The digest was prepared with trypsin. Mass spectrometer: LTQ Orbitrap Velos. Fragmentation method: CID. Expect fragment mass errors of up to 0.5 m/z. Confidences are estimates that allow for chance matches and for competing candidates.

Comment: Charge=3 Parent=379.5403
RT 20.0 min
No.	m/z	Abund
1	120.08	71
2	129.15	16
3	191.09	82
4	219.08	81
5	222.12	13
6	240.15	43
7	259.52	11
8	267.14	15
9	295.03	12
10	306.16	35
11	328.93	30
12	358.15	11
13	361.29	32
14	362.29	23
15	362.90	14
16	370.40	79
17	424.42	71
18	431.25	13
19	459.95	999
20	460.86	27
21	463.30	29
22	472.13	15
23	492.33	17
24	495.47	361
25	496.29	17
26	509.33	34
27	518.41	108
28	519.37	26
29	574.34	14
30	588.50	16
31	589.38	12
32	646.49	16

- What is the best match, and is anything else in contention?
  1. FAAGGLKDTTR (almost certain)

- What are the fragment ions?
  {"424.42": "y8^2", "459.95": "y9^2", "495.47": "y10^2", "219.08": "b2", "191.09": "a2"}